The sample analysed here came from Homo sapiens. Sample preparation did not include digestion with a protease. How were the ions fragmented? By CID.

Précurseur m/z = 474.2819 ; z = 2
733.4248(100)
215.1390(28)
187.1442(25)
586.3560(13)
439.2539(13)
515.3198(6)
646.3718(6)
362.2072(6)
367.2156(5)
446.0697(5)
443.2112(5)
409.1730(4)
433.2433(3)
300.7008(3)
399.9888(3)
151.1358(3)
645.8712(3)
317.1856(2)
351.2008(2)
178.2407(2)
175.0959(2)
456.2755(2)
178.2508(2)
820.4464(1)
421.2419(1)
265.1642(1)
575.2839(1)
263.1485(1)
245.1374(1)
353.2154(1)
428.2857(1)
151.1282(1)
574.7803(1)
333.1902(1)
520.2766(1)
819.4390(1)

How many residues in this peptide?
9 amino acid residues.

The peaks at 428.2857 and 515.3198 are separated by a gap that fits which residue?
With a residue mass of 87.0320, serine (S) matches the gap of 87.0341.

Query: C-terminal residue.
K (lysine).

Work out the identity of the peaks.
m/z 733.4248: y7
m/z 215.1390: b2
m/z 187.1442: a2
m/z 586.3560: y6
m/z 515.3198: y5
m/z 362.2072: b3
m/z 367.2156: y7++
m/z 433.2433: b4
m/z 428.2857: y4
m/z 520.2766: b5

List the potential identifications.
TLFASPLAK
Match confidence: 0.99

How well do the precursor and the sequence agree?
Against the calculated m/z of 474.2817, the error is +0.5 ppm.

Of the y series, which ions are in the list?
y4, y5, y6 and y7.

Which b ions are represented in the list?
b2, b3, b4 and b5.